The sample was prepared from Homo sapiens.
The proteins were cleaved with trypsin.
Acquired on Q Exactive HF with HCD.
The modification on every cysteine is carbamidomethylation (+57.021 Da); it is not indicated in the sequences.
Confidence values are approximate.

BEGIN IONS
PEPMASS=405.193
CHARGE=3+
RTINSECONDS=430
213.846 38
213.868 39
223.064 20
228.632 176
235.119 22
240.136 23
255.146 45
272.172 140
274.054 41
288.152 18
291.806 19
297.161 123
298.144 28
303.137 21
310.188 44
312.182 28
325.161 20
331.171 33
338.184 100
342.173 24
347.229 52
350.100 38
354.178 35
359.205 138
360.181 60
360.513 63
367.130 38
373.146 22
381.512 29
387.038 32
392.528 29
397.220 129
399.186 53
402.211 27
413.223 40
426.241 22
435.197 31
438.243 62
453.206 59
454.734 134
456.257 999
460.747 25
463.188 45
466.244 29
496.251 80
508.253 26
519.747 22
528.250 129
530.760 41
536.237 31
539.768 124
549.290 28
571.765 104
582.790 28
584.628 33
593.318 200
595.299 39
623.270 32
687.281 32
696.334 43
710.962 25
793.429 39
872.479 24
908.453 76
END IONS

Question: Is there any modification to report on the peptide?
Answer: Yes - oxidation on M3 and lactylation on K5.

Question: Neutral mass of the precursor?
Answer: Mass (neutral) 1212.557 Da, computed as (m/z − 1.00728) × 3.

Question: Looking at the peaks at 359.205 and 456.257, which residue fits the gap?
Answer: Measured gap 97.052 versus residue mass 97.053: a match to proline (P).

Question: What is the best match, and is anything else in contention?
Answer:
  ASM(ox)DK(lac)HPSPR (90%)

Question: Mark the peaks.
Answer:
272.172,y2
359.205,y3
456.257,y4
228.632,y4^2
593.318,y5
297.161,y5^2
793.429,y6
397.220,y6^2
908.453,y7
454.734,y7^2
528.250,y8^2
571.765,y9^2
381.512,y9^3
255.146,y2-17
342.173,y3-17
438.243,y4-18
288.152,y5-18^2
496.251,y8-64^2
539.768,y9-64^2
463.188,b8-17^2
399.186,prec-18^3
235.119,HP internal
310.188,K(lac)H-28 internal
338.184,K(lac)H internal
350.100,SM(ox)D internal
453.206,DK(lac)H internal